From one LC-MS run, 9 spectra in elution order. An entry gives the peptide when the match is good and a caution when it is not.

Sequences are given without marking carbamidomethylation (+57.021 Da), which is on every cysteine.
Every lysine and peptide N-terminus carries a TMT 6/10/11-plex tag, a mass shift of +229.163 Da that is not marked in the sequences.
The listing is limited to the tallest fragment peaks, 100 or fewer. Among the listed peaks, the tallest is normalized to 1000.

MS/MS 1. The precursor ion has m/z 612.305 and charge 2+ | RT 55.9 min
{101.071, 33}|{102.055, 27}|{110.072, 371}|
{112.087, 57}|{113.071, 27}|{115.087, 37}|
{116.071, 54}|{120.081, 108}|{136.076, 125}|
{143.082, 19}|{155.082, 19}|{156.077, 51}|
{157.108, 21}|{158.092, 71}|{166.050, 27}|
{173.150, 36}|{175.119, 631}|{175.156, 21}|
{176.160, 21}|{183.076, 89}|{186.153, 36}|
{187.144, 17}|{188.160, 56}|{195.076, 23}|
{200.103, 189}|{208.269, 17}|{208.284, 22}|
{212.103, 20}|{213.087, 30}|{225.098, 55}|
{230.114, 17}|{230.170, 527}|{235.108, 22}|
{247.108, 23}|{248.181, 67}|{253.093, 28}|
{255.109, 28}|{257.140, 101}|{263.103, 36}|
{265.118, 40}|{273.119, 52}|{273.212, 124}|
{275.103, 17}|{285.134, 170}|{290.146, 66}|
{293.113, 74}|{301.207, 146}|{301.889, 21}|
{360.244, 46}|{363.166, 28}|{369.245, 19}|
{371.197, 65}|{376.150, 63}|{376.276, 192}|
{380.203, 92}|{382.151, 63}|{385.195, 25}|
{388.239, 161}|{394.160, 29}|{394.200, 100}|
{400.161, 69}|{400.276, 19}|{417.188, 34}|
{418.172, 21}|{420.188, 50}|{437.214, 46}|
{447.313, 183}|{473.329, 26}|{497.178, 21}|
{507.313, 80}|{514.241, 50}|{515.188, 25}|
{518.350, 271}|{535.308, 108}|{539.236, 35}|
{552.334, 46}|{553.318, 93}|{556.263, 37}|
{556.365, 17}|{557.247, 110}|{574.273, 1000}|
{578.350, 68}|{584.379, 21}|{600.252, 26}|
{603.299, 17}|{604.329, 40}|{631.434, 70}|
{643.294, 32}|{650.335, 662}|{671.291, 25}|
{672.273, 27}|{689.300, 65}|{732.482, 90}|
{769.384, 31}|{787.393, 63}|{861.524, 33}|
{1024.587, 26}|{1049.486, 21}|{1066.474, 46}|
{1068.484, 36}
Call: ASFN(+0.98)HFDR
ID confidence: very strong
Formula: C52[13C]4H79N14[15N]O16
Peak labels: 574.27 is y4 | 650.34 is b4 | 175.12 is y1 | 230.17 is cleaved tag | 110.07 is imm H | 285.13 is int. HF | 388.24 is b2 | 301.21 is b1 | 273.21 is a1 | 557.25 is y4-NH3 | 535.31 is b3 | 120.08 is imm F | 257.14 is int. HF-CO | 394.20 is b5++ | 507.31 is a3 | 158.09 is y1-NH3 | 400.16 is int. FN(+0.98)H | 290.15 is y2 | 689.30 is y5 | 787.39 is b5 | 112.09 is imm R-NH3 | 225.10 is int. N(+0.98)H-CO | 273.12 is y2-NH3 | 420.19 is y3-NH3 | 437.21 is y3 | 360.24 is a2 | 556.26 is y4-H2O | 263.10 is int. FN(+0.98) | 769.38 is b5-H2O | 253.09 is int. N(+0.98)H | 672.27 is y5-NH3 | 671.29 is y5-H2O | 385.20 is b5-H2O++ | 515.19 is int. N(+0.98)HFD | 235.11 is int. SF | 1049.49 is b7 | 157.11 is y1-H2O | 603.30 is p-H2O++

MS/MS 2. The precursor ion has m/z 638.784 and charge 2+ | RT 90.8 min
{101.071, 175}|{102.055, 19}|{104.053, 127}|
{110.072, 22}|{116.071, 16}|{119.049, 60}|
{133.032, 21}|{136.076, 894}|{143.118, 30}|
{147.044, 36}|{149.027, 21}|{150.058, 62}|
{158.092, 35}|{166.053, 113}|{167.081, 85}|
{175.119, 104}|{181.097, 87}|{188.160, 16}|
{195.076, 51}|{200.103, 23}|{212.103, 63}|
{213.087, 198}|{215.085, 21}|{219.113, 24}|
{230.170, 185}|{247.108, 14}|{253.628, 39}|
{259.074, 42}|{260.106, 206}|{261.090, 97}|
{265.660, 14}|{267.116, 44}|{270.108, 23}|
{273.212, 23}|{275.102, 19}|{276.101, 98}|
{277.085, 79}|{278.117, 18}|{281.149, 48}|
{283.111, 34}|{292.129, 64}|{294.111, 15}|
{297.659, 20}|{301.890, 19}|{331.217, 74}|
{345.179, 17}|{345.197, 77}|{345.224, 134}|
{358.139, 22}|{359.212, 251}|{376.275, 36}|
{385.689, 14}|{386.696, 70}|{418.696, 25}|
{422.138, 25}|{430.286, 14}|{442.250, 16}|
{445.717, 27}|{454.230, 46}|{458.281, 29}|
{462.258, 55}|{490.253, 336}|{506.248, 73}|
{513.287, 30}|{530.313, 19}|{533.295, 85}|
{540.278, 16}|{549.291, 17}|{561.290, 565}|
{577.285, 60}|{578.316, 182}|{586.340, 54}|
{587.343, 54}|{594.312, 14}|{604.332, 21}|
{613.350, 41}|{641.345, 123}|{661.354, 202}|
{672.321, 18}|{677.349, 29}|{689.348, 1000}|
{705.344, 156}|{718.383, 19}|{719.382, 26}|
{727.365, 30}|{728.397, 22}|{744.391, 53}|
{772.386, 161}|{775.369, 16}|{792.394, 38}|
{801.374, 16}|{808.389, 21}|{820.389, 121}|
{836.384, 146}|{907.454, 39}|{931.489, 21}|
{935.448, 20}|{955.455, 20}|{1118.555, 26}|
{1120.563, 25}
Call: EMAQM(+15.99)YQM
ID confidence: very strong
Formula: C50[13C]4H86N11[15N]O17S3
Peak labels: 689.35 is b4 | 136.08 is imm Y | 561.29 is b3 | 490.25 is b2 | 359.21 is b1 | 260.11 is y2-H2O | 661.35 is a4 | 230.17 is cleaved tag | 101.07 is imm Q | 772.39 is b5-CH4SO | 836.38 is b5 | 104.05 is imm M | 276.10 is int. QM(+15.99) | 261.09 is y2-NH3 | 533.30 is a3 | 331.22 is a1 | 292.13 is int. YQ | 150.06 is y1 | 462.26 is a2 | 200.10 is int. AQ | 808.39 is a5 | 935.45 is b6-CH4SO | 102.06 is imm E | 672.32 is b4-NH3 | 278.12 is y2

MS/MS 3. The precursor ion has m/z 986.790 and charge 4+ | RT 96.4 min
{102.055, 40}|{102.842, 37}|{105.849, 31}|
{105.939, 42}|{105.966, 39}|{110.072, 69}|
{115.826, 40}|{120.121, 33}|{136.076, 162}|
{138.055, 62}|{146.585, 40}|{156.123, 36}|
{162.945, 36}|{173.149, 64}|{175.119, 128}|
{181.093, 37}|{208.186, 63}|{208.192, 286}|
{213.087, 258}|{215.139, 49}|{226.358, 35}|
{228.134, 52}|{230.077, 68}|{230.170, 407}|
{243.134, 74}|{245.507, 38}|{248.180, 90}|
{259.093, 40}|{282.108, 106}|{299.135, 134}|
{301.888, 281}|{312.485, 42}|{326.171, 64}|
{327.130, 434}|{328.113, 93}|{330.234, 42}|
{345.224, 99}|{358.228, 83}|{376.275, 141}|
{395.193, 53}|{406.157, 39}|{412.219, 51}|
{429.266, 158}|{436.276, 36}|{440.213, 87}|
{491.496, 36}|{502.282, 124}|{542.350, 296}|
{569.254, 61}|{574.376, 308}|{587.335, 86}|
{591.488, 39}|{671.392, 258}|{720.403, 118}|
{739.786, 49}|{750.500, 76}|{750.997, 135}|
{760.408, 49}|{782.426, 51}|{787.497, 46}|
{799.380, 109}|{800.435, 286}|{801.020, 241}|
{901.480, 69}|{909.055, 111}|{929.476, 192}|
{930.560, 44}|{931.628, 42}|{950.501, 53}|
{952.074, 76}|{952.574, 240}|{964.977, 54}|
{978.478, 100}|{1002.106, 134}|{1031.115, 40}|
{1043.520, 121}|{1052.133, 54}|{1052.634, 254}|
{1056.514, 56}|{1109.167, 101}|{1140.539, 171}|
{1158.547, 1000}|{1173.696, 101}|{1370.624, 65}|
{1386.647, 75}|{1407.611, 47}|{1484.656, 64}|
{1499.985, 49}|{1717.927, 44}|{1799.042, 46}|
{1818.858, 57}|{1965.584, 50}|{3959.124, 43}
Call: QAIEEEGGDPDNIELTVSTDTPNKKPTK with an M+1 precursor
ID confidence: very strong
Formula: C159[13C]16H288N38[15N]4O59
Peak labels: 1158.55 is b9 | 327.13 is int. PDN | 230.17 is cleaved tag | 574.38 is y3 | 542.35 is b3 | 800.44 is b5 | 671.39 is b4 | 213.09 is int. DP | 1052.63 is y13++ | 801.02 is y8++ | 952.57 is y11++ | 929.48 is b6 | 1140.54 is b9-H2O | 429.27 is b2 | 376.28 is y1 | 751.00 is y7++ 13C | 1002.11 is y12++ | 1043.52 is b8 | 909.06 is y10++ | 1109.17 is y14++ | 1173.70 is y15++ | 328.11 is int. DPD | 440.21 is int. PDNI | 358.23 is b1 | 750.50 is y7++ | 243.13 is int. IE | 901.48 is a6 | 230.08 is int. DN | 1370.62 is b11 | 1484.66 is b12 | 569.25 is int. PDNIE | 228.13 is int. NI | 782.43 is b5-H2O | 1499.99 is y7 | 215.14 is int. LT | 739.79 is y14+++ | 330.23 is a1 | 931.63 is y4 | 102.06 is imm E | 259.09 is int. EE

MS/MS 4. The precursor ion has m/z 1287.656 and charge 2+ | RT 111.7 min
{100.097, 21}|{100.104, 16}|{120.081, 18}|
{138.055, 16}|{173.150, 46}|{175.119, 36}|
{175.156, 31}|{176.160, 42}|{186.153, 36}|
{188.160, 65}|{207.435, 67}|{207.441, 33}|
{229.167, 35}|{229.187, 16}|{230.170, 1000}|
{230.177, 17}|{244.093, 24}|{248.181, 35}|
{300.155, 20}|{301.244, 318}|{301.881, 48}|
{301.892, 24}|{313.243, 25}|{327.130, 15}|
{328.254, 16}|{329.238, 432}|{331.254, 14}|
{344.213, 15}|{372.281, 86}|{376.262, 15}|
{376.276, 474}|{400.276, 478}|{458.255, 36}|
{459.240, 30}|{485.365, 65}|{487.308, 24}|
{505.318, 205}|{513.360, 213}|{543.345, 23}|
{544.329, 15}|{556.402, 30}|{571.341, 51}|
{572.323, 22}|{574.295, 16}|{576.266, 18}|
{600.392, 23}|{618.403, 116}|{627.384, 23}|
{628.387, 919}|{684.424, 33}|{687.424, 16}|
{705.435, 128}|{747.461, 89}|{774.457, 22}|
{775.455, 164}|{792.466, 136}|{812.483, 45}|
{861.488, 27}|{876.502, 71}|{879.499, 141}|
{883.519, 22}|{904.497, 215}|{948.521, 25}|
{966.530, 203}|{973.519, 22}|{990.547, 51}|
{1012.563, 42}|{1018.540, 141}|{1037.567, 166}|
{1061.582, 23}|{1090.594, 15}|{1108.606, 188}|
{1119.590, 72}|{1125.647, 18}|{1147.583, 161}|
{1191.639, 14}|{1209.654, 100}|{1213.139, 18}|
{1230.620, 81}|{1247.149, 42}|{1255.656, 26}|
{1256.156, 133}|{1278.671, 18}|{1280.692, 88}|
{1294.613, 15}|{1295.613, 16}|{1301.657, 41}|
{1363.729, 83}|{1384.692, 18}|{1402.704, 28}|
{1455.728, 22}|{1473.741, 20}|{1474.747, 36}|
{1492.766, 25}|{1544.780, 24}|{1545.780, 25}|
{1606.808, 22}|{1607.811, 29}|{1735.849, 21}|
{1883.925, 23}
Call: VALDFENEM(+15.99)ATAASSSSLEK
ID confidence: very strong
Formula: C104[13C]8H182N24[15N]2O40S
Peak labels: 230.17 is cleaved tag | 628.39 is b4 | 400.28 is b2 | 376.28 is y1 | 329.24 is b1 | 301.24 is a1 | 904.50 is b6 | 513.36 is b3 | 505.32 is y2 | 966.53 is y7 | 1108.61 is y9 | 1037.57 is y8 | 775.46 is b5 | 1147.58 is b8 | 879.50 is y6 | 1018.54 is b7 | 792.47 is y5 | 705.44 is y4 | 618.40 is y3 | 1209.65 is y10 | 747.46 is a5 | 1280.69 is y11 | 372.28 is a2 | 1363.73 is y12-CH4SO | 1230.62 is b9-CH4SO | 1119.59 is a8 | 876.50 is a6 | 485.37 is a3 | 990.55 is a7 | 1301.66 is b10-CH4SO | 1474.75 is b12-CH4SO 13C | 1607.81 is y14-CH4SO 13C | 1402.70 is b11-CH4SO | 861.49 is y6-H2O | 1255.66 is p-CH4SO++ | 1545.78 is b13-CH4SO 13C | 948.52 is y7-H2O | 1492.77 is y13-CH4SO | 244.09 is int. EN | 487.31 is y2-H2O | 1544.78 is b13-CH4SO | 600.39 is y3-H2O | 774.46 is y5-H2O | 1606.81 is y14-CH4SO | 1735.85 is y15-CH4SO | 300.16 is int. ALD | 1473.74 is b12-CH4SO | 120.08 is imm F | 687.42 is y4-H2O | 1295.61 is b9 13C | 1090.59 is y9-H2O | 1294.61 is b9 | 1191.64 is y10-H2O

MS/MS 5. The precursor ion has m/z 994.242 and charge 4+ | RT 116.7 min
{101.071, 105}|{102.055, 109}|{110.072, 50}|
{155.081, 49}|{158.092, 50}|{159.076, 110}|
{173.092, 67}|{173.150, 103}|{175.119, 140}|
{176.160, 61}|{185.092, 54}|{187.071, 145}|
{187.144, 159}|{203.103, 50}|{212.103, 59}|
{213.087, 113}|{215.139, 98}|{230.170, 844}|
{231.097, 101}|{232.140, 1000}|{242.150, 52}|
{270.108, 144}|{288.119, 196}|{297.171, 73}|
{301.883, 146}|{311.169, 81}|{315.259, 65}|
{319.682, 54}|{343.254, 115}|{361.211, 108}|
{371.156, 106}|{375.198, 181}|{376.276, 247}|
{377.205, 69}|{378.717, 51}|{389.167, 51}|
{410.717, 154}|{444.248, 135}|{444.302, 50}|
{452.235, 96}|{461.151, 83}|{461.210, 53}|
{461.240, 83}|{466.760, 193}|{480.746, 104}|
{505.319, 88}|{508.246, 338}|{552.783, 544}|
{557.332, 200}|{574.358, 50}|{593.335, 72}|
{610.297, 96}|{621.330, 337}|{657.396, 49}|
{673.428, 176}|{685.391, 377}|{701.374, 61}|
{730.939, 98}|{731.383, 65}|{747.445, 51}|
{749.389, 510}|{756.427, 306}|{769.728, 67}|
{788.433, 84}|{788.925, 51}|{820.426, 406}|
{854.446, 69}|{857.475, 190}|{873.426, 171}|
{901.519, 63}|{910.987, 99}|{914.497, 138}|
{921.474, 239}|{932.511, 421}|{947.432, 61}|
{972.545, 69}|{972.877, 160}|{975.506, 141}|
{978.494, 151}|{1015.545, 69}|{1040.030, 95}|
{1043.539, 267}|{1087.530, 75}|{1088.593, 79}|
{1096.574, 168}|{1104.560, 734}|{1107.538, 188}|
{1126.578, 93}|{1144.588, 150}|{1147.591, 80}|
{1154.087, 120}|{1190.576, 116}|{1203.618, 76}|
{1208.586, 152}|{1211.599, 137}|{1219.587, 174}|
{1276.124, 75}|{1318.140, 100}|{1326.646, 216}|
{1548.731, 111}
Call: MM(+15.99)LQATGETITEDDIEELMKDGDKNNDGR with an M+1 precursor
ID confidence: weak
Other candidates: M(+15.99)MLQATGETITEDDIEELMKDGDKNNDGR with an M+1 precursor, weak
Positional isomers that this scan does not fully resolve.
Peak labels (top candidate): 232.14 is y2 | 230.17 is cleaved tag | 1104.56 is y8 | 552.78 is y8++ | 749.39 is b4 | 932.51 is y6 | 820.43 is b5 | 685.39 is b4-CH4SO | 508.25 is b2 | 621.33 is b3 | 756.43 is b5-CH4SO | 1043.54 is b8-CH4SO | 921.47 is b6 | 1326.65 is y19++ | 557.33 is b3-CH4SO | 288.12 is int. TGE | 466.76 is y6++ | 857.48 is b6-CH4SO | 1107.54 is b8 | 1219.59 is y9 | 1096.57 is y15++ | 187.14 is int. TI-CO | 1208.59 is b9 | 978.49 is b7 | 1144.59 is b9-CH4SO | 187.07 is int. GE | 270.11 is int. TGE-H2O | 975.51 is y13++ | 175.12 is y1 | 914.50 is y6-H2O | 1211.60 is y17++ | 444.25 is b2-CH4SO | 1154.09 is y16++ | 1190.58 is b9-H2O | 213.09 is int. ET-H2O | 159.08 is int. TG | 102.06 is imm E | 361.21 is b1 | 101.07 is imm Q | 231.10 is int. ET | 1318.14 is y19-NH3++ | 910.99 is y12++ | 215.14 is int. TI | 610.30 is y9++ | 1040.03 is y14++ | 461.15 is int. TEDD | 1276.12 is y18++ | 1087.53 is y8-NH3 | 593.34 is a3 | 854.45 is y11++ | 769.73 is y16+++ | 173.09 is int. AT | 731.38 is y15+++ | 701.37 is int. DKNN | 461.21 is y4 | 242.15 is int. LQ | 389.17 is int. TGET | 788.93 is y10++ | 158.09 is y1-NH3 | 203.10 is int. ET-CO | 155.08 is int. AT-H2O

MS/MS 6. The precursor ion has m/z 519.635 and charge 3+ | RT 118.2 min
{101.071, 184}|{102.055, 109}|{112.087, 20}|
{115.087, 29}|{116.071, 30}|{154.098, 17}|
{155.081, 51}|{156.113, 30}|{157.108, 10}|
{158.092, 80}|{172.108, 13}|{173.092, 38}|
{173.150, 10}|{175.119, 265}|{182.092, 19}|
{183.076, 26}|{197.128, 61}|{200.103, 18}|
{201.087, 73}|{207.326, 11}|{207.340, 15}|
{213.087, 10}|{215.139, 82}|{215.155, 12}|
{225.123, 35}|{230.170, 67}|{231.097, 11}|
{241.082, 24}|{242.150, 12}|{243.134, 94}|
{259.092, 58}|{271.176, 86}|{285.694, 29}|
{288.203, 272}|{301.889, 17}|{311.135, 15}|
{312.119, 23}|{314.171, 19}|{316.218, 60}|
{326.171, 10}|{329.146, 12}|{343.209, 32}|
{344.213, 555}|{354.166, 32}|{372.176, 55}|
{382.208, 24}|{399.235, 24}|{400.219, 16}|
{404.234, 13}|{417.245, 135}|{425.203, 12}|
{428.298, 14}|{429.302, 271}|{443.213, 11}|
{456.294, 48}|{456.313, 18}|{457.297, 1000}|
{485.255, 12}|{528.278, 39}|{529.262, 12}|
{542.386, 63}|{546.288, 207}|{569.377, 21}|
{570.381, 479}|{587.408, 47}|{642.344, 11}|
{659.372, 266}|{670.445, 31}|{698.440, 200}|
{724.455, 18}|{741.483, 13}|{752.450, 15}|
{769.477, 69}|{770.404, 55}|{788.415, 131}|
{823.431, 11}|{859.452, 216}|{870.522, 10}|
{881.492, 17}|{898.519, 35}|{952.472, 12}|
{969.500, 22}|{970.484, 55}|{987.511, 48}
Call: NLLQAEIEELR
ID confidence: weak
Other candidates: NLLQAELEELR, weak
Leucine and isoleucine cannot be told apart here.
Peak labels (top candidate): 457.30 is b2 | 344.21 is b1 | 570.38 is b3 | 288.20 is y2 | 429.30 is a2 | 659.37 is y5 | 175.12 is y1 | 859.45 is y7 | 546.29 is y4 | 698.44 is b4 | 101.07 is imm Q | 417.25 is y3 | 788.42 is y6 | 102.06 is imm E | 243.13 is int. EI | 271.18 is y2-NH3 | 215.14 is int. EI-CO | 158.09 is y1-NH3 | 201.09 is int. AE | 769.48 is b5 | 230.17 is cleaved tag | 542.39 is a3 | 316.22 is a1 | 259.09 is int. EE | 770.40 is y6-H2O | 970.48 is y8-NH3 | 372.18 is int. EIE | 987.51 is y8 | 528.28 is y4-H2O | 173.09 is int. AE-CO | 225.12 is int. EI-H2O | 898.52 is b6 | 354.17 is int. EIE-H2O | 670.45 is a4 | 183.08 is int. AE-H2O | 241.08 is int. EE-H2O | 399.24 is y3-H2O | 969.50 is y8-H2O | 112.09 is imm R-NH3 | 314.17 is int. AEI | 200.10 is int. QA | 881.49 is b6-NH3 | 400.22 is y3-NH3 | 752.45 is b5-NH3 | 311.14 is int. QAE-H2O | 741.48 is a5 | 172.11 is int. QA-CO | 329.15 is int. QAE | 529.26 is y4-NH3 | 485.26 is y8-H2O++ | 242.15 is int. LQ | 642.34 is y5-NH3 | 231.10 is int. EE-CO | 443.21 is int. AEIE | 157.11 is y1-H2O | 870.52 is a6

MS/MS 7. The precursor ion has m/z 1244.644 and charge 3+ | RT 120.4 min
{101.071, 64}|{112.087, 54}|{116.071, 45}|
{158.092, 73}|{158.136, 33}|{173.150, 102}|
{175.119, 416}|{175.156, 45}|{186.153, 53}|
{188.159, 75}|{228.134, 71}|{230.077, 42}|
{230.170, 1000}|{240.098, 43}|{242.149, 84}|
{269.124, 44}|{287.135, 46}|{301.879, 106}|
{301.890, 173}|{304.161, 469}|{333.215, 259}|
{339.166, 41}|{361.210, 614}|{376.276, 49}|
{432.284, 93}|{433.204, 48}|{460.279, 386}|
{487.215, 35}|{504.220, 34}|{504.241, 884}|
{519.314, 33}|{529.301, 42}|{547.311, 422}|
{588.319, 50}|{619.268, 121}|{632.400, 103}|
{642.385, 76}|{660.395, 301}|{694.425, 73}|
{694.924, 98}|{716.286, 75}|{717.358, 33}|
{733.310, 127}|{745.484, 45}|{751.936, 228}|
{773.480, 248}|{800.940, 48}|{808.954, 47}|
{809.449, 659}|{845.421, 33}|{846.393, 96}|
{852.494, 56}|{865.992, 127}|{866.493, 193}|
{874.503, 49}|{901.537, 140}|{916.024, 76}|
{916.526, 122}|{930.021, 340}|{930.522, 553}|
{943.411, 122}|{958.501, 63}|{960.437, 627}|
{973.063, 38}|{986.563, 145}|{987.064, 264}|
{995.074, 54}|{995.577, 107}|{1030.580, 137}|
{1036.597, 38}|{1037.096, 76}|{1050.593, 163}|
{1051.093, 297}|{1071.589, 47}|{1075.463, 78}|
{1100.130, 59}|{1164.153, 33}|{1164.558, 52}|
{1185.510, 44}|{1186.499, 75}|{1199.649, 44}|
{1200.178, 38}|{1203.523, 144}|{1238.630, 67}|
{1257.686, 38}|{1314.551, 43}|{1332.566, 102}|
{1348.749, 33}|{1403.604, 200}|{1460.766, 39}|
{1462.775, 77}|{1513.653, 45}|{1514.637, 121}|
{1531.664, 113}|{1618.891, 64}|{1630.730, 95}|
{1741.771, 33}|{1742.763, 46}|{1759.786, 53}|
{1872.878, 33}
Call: MVSLLQEKN(+0.98)DLQLQVQAEQDNLNDAEER with an M+2 precursor
ID confidence: strong
Formula: C151[13C]8H263N41[15N]2O57S
Peak labels: 230.17 is cleaved tag | 504.24 is y4 | 809.45 is b10++ | 960.44 is y8 | 361.21 is b1 | 930.52 is b12++ 13C | 304.16 is y2 | 547.31 is b3 | 175.12 is y1 | 460.28 is b2 | 930.02 is b12++ | 660.40 is b4 | 1051.09 is b14++ 13C | 987.06 is b13++ 13C | 333.22 is a1 | 773.48 is b5 | 751.94 is b9++ | 1403.60 is y12 | 866.49 is b11++ 13C | 1050.59 is b14++ | 986.56 is b13++ | 1203.52 is y10 | 901.54 is b6 | 1030.58 is b7 | 865.99 is b11++ | 733.31 is y6 | 943.41 is y8-NH3 | 619.27 is y5 | 1514.64 is y13-NH3 | 1531.66 is y13 | 632.40 is a4 | 1332.57 is y11 | 694.92 is b8++ 13C | 846.39 is y7 | 1630.73 is y14 | 432.28 is a2 | 242.15 is int. LQ | 1075.46 is y9 | 642.39 is b4-H2O | 1186.50 is y10-NH3 | 716.29 is y6-NH3 | 158.09 is y1-NH3 | 694.43 is b8++ | 228.13 is int. QV | 101.07 is imm Q | 1100.13 is b15++ | 112.09 is imm R-NH3 | 588.32 is int. KN(+0.98)D | 800.94 is b10-NH3++ | 433.20 is y3 | 287.14 is y2-NH3 | 1742.76 is y15-NH3 13C | 1513.65 is y13-H2O | 745.48 is a5 | 1185.51 is y10-H2O | 1314.55 is y11-H2O | 230.08 is int. DN | 529.30 is b3-H2O | 487.22 is y4-NH3 | 519.31 is a3 | 1741.77 is y15-NH3 | 717.36 is int. EKN(+0.98)D | 1164.15 is b16++

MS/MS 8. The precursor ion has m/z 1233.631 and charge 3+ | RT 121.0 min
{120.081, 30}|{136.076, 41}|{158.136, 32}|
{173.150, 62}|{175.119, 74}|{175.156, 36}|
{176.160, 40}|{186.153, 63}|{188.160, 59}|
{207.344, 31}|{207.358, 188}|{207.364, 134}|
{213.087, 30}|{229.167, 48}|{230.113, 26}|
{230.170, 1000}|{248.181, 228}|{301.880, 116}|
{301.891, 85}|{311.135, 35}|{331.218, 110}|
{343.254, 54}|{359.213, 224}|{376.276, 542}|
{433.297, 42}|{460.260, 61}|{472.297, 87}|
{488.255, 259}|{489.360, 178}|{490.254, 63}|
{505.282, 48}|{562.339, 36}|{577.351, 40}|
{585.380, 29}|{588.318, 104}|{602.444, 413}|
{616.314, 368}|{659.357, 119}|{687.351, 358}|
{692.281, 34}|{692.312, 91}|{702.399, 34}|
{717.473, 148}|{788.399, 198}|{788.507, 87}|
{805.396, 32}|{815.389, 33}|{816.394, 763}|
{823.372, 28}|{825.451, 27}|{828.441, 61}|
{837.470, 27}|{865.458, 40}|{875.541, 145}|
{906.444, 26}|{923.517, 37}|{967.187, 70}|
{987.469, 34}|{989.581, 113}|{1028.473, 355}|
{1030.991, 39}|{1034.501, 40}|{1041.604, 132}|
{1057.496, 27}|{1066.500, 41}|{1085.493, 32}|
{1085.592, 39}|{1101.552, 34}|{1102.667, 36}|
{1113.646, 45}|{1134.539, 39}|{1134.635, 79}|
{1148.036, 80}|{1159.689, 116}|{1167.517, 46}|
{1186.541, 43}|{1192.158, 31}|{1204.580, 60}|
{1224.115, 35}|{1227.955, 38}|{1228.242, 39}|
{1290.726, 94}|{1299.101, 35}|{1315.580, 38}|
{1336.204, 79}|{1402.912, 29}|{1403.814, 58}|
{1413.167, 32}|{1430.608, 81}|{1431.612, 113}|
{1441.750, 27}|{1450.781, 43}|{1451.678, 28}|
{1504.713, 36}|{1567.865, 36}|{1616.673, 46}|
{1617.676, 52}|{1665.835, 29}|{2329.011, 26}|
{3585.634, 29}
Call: EEQAEPDGTEDADKSAYLMGLNSADLLK with an M+1 precursor
ID confidence: very strong
Formula: C150[13C]12H260N35[15N]3O57S
Peak labels: 230.17 is cleaved tag | 816.39 is b5 | 376.28 is y1 | 602.44 is y3 | 616.31 is b3 | 687.35 is b4 | 1028.47 is b7 | 488.26 is b2 | 359.21 is b1 | 788.40 is a5 | 489.36 is y2 | 717.47 is y4 | 875.54 is y6 | 1041.60 is y15++ | 659.36 is a4 | 1159.69 is y9 | 989.58 is y7 | 1431.61 is b11 13C | 331.22 is a1 | 588.32 is a3 | 1290.73 is y10 | 788.51 is y5 | 1430.61 is b11 | 1148.04 is b17++ | 1134.64 is y17++ | 460.26 is a2 | 1204.58 is b18++ | 1403.81 is y11 | 1617.68 is b13 13C | 1616.67 is b13 | 1186.54 is b9 | 1066.50 is b16++ | 136.08 is imm Y | 1030.99 is b15++ | 1315.58 is b10 | 1102.67 is y8 | 987.47 is b14++ | 1085.49 is b8 | 1192.16 is y18++ | 213.09 is int. PD | 1057.50 is b16-H2O++ | 1441.75 is y23++

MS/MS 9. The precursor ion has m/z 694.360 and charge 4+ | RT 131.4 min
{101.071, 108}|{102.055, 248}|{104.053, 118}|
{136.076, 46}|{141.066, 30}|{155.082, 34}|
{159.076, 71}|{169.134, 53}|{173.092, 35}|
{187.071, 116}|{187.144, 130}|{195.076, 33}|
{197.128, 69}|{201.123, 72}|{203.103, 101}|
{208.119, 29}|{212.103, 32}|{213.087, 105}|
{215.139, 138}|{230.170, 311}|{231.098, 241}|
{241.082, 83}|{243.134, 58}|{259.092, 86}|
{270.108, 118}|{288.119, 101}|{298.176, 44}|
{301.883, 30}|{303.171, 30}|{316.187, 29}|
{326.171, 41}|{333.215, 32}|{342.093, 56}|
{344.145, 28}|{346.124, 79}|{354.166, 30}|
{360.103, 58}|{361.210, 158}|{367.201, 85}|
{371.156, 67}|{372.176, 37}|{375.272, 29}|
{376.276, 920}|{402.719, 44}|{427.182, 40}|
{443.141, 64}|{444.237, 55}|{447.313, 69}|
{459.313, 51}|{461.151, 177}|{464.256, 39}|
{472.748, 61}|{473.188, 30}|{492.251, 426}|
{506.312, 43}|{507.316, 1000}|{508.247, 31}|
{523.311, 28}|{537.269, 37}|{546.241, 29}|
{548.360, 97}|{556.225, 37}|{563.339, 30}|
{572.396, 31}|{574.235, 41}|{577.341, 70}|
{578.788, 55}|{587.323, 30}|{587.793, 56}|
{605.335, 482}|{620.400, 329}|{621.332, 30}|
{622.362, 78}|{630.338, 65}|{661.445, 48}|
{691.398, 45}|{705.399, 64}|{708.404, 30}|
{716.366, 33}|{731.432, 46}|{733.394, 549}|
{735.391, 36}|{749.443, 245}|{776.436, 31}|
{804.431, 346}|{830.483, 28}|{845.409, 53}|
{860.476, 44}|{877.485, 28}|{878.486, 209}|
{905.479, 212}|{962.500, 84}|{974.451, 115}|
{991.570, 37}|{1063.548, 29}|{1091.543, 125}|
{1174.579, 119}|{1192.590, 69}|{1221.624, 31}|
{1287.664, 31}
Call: MMLQATGETITEDDIEELM(+15.99)K with an M+2 precursor
ID confidence: strong
Formula: C111[13C]8H200N24[15N]2O42S3
Peak labels: 376.28 is y1 | 733.39 is b4 | 605.34 is b3 | 492.25 is b2 | 804.43 is b5 | 230.17 is cleaved tag | 102.06 is imm E | 905.48 is b6 | 878.49 is a6 13C | 461.15 is int. TEDD | 361.21 is b1 | 1091.54 is b8 | 1174.58 is b9-H2O | 270.11 is int. TGE-H2O | 104.05 is imm M | 101.07 is imm Q | 288.12 is int. TGE | 962.50 is b7 | 346.12 is int. TED | 577.34 is a3 | 1192.59 is b9 | 705.40 is a4 | 360.10 is int. EDD | 342.09 is int. EDD-H2O | 459.31 is y2-CH4SO | 298.18 is int. TIT-H2O | 464.26 is a2 | 372.18 is int. IEE | 716.37 is b4-NH3 | 333.22 is a1 | 1287.66 is b10-H2O | 776.44 is a5 | 572.40 is y3-CH4SO | 587.32 is b3-H2O | 354.17 is int. IEE-H2O | 473.19 is int. EDDI | 316.19 is int. TIT | 1063.55 is a8 | 523.31 is y2 | 344.15 is int. DDI | 830.48 is y5-CH4SO | 877.49 is a6

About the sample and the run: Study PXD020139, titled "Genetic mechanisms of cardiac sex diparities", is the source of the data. Species of origin: Mus musculus. The study examines sex differences in mouse heart proteomes across the genetically diverse Collaborative Cross founder strains, in four core genotypes mice separating hormonal from chromosomal effects, and in embryonic day 9.5 hearts. Adult hearts were quantified with TMT 10-plex sets mixing sexes and strains or genotypes; embryonic hearts were analysed label-free. Peptides were produced with trypsin as the protease. Spectra were acquired by HCD fragmentation; the instrument was Q Exactive HF.